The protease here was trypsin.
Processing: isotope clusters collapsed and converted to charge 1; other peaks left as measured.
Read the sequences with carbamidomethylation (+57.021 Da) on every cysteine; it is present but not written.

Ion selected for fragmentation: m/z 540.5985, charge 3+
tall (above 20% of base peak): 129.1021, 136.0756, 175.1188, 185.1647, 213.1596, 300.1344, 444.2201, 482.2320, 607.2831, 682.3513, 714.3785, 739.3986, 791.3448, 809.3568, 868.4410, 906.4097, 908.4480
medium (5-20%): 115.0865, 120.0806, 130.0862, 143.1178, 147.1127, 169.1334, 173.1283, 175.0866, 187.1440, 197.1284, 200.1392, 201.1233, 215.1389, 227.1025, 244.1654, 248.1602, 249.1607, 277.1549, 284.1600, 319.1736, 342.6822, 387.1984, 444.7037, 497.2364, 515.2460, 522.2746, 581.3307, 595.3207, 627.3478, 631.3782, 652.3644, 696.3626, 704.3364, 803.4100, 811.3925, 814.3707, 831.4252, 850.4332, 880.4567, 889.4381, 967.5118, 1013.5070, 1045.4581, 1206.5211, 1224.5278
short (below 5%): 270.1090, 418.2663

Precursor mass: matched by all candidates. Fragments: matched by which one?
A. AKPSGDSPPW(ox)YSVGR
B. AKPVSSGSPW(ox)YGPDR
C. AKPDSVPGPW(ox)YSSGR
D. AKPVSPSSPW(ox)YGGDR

Pick B, AKPVSSGSPW(ox)YGPDR. Matched b and y ions by option: 2 for A, 11 for B, 3 for C and 3 for D.

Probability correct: 90%
Fragment assignments:
175.1188	y(1) +R
387.1984	y(3) +PD
444.2201	y(4) +G
607.2831	y(5) +Y
809.3568	y(6) +W(ox)
906.4097	y(7) +P
1224.5278	y(11)
200.1392	b(2) +AK
627.3478	b(7)
714.3785	b(8) +S
1013.5070	b(10) +PW(ox)
791.3448	y(6)-H2O
444.7037	y(7)-H2O++
1206.5211	y(11)-H2O
277.1549	b(6)-NH3++
696.3626	b(8)-H2O
270.1090	internal GPD
284.1600	internal PVS
515.2460	internal PVSSGS
136.0756	Imm-Y